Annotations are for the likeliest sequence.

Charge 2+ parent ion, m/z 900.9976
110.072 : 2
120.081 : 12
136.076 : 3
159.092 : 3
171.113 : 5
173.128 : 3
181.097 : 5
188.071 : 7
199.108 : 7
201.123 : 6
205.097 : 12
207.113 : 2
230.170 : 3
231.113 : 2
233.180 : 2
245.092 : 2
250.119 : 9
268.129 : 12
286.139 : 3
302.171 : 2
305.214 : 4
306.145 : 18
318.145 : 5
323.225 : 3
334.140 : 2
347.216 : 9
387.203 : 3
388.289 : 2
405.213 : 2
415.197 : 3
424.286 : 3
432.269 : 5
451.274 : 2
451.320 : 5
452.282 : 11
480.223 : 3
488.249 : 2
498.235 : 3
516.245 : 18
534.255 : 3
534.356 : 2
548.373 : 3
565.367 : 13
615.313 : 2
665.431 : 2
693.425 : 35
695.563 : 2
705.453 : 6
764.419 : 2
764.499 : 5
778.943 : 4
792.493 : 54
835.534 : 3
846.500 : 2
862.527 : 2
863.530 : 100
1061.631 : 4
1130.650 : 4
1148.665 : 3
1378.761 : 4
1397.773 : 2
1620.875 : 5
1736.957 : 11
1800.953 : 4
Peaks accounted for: y1 (205.097), y2 (306.145), y3 (405.213), b1 (452.282), b2 (565.367), b3 (693.425), b4 (792.493), b5 (863.530), b7 (1061.631), b8 (1148.665), y3-H2O (387.203), y4-H2O (488.249), b5-NH3 (846.500), b8-H2O (1130.650), b10-H2O (1378.761), a1 (424.286), a3 (665.431), a4 (764.499), a5 (835.534), VA internal (171.113), TV-CO internal (173.128), PT-H2O internal (181.097), PT internal (199.108), TV internal (201.123), PTS-H2O internal (268.129), PTS internal (286.139), TVT internal (302.171), PTSFT internal (534.255), immonium F (120.081), immonium W (159.092), tag ion (305.214)
Best candidate: (tmtpro)-FIQVAPTSFTVTW
Conf.: 99%
Could also be: n/a
Molecular formula: C81[13C]7H130N16[15N]2O22; Monoisotopic mass: 1799.9783 Da; Error: +1.3 ppm; Matched intensity: 71%; Cleavages seen: 10 of 12; Cleavage: one end was not made by the enzyme

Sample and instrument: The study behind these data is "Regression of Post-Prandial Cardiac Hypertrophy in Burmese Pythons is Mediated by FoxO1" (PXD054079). This one is from Python bivittatus. Enzyme: trypsin. The data come from Q Exactive HF-X. Multiply charged fragments may be listed at their singly charged m/z, since the data were charge-deconvoluted.